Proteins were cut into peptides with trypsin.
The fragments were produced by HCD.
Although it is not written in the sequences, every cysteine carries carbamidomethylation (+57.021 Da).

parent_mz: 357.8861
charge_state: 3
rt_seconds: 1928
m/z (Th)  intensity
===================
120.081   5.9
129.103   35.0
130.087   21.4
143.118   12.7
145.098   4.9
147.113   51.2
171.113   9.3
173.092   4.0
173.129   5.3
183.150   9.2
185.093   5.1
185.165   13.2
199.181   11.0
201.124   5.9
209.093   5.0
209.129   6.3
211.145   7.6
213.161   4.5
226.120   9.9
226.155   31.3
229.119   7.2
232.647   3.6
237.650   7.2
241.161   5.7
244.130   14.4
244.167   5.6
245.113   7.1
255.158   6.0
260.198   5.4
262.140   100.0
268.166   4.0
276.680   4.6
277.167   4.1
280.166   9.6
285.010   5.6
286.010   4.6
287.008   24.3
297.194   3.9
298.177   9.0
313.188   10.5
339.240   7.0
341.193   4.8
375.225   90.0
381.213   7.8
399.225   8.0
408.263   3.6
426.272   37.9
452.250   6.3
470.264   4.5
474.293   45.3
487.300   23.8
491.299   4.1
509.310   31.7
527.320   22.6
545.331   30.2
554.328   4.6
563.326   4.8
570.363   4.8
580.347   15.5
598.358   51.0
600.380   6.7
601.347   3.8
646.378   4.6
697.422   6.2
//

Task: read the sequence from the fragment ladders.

Precursor at m/z 357.8861 and 3+, hence neutral mass 1070.636 Da.

Stepping through the y ions from the C-terminus, beginning from water plus a proton (19.018):
y1 147.113: +128.095 = K
y2 262.140: +115.027 = D
y3 375.225: +113.085 = L/I
y4 474.293: +99.068 = V
y5 545.331: +71.038 = A
y6 646.378: +101.047 = T
Whole peptide (MH+) minus the last y ion: 425.27 = a stretch that the mass alone does not identify

Take a proton (1.007) as the start and read the b series from the N-terminus:
b2 226.155: +225.148 = a gap consistent with K + P
b3 313.188: +87.033 = S
b4 426.272: +113.084 = L/I
b5 527.320: +101.048 = T
b6 598.358: +71.038 = A
b7 697.422: +99.064 = V
From the end of the b ladder to the whole peptide (MH+, less water): 356.21 = a stretch that the mass alone does not identify

The steps fix [225.148]SLTAVLDK, where a mass stands for residues that they leave open. Read L as L or I.

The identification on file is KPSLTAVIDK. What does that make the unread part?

KP weighs 225.148, for the gap of 225.148.
Whole peptide: calculated 1070.634 Da, measured 1070.636.

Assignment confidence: confident
Labelled peaks: y1-H2O (129.10); y1-NH3 (130.09); internal AV-CO (143.12); internal TA-CO (145.10); y1 (147.11); internal AV (171.11); internal TA (173.09); internal SL-CO (173.13); internal PS (185.09); internal VI-CO (185.17); internal SL (201.12); b2-NH3 (209.13); internal VI (213.16); b2 (226.16); internal ID (229.12); y4++ (237.65); y2-H2O (244.13); y2-NH3 (245.11); b5-H2O++ (255.16); y2 (262.14); internal PSL-H2O (280.17); internal PSL (298.18); b3 (313.19); y3 (375.23); internal PSLT (399.23); b4-H2O (408.26); b4 (426.27); internal PSLTA (470.26); y4 (474.29); b5-H2O (509.31); b5 (527.32); y5 (545.33); a6 (570.36); b6-H2O (580.35); b6 (598.36); y6 (646.38); b7 (697.42)